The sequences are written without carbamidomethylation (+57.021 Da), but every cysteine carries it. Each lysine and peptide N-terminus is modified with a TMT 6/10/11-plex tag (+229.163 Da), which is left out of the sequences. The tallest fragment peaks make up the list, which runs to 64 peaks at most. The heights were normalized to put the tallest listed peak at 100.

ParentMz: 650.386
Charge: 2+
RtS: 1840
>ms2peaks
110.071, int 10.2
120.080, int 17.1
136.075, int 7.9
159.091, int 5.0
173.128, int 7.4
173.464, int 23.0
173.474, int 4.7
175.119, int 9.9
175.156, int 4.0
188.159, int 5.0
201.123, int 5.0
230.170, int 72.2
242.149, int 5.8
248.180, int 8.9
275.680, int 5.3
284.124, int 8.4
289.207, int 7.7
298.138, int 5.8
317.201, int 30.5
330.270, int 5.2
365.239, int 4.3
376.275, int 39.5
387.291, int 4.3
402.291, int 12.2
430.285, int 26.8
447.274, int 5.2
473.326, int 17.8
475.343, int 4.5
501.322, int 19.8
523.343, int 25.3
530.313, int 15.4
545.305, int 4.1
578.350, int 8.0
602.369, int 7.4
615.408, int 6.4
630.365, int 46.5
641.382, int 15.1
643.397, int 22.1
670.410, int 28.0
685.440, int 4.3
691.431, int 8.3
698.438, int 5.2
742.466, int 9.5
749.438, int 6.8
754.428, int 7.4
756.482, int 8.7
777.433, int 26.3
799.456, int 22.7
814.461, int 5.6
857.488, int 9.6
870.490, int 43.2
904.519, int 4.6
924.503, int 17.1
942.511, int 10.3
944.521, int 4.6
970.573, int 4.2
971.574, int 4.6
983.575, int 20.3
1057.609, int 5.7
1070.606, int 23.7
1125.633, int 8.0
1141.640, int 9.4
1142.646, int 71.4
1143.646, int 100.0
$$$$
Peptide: SIAEFFK (0.99)
Molecular formula: C57[13C]8H100N10[15N]2O15; Theoretical neutral mass: 1298.7640 Da; Intensity explained: 50%; Species: Chaetomium thermophilum; Observed mass: 1298.757 Da
Explained peaks: 120.080 [immonium F]; 230.170 [cleaved tag]; 289.207 [a1+]; 317.201 [b1+]; 376.275 [y1+]; 402.291 [a2+]; 430.285 [b2+]; 473.326 [a3+]; 501.322 [b3+]; 523.343 [y2+]; 602.369 [a4+]; 630.365 [b4+]; 641.382 [precursor-H2O++]; 670.410 [y3+]; 749.438 [a5+]; 777.433 [b5+]; 799.456 [y4+]; 870.490 [y5+]; 924.503 [b6+]; 983.575 [y6+]

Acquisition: Biological source: Thermochaetoides thermophila. Sample conditions: strain: CGMCC 3.17990; material: mycelium; medium: CCM medium; time: 3 days growth; temperature: 30, 50 and 55 °C mixed in one TMT set; fraction: 18. Proteolysis: trypsin. Acquisition: HCD on Q Exactive Plus.